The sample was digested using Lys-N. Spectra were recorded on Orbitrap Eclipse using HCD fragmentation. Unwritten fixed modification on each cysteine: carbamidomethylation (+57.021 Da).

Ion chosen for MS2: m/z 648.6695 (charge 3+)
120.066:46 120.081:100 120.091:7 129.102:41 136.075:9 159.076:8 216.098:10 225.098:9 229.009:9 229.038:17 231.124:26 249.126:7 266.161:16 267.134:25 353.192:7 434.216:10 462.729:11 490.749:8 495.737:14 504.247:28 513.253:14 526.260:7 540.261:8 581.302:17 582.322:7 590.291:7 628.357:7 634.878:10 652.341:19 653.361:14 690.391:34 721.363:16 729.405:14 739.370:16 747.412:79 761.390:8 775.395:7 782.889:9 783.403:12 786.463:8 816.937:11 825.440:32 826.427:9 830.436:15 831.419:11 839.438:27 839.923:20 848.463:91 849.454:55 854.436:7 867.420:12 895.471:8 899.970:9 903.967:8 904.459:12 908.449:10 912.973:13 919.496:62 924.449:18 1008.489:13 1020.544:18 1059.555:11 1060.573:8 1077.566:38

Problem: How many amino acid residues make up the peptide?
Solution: Its length is 19 residues.

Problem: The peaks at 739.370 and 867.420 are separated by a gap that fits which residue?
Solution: The spacing of 128.050 matches glutamine (Q), whose residue mass is 128.059.

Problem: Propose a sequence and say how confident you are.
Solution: KHSLDASQGTATGPRGIFT (high)

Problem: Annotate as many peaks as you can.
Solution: 120.07 -> y1 | 120.08 -> immonium F | 159.08 -> int(AS) | 216.10 -> int(SQ) | 225.10 -> int(HS) | 249.13 -> y2-H2O | 266.16 -> b2 | 267.13 -> y2 | 353.19 -> b3 | 434.22 -> b8++ | 462.73 -> b9++ | 504.25 -> b10-H2O++ | 513.25 -> b10++ | 540.26 -> b11-NH3++ | 581.30 -> b5 | 590.29 -> b12-H2O++ | 652.34 -> b6 | 690.39 -> y6 | 721.36 -> b7-H2O | 729.41 -> y7-H2O | 739.37 -> b7 | 747.41 -> y7 | 782.89 -> b16++ | 839.44 -> b17++ | 839.92 -> y17++ | 848.46 -> y8 | 867.42 -> b8 | 903.97 -> b18-H2O++ | 904.46 -> b18-NH3++ | 908.45 -> y18++ | 912.97 -> b18++ | 919.50 -> y9 | 924.45 -> b9 | 1020.54 -> y10 | 1059.56 -> y11-H2O | 1077.57 -> y11

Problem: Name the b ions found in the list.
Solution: b2, b3, b5, b6, b7, b8, b9, b10, b16, b17 and b18.

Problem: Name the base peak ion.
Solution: The ion at m/z 120.081 is immonium F, corresponding to the immonium ion of phenylalanine.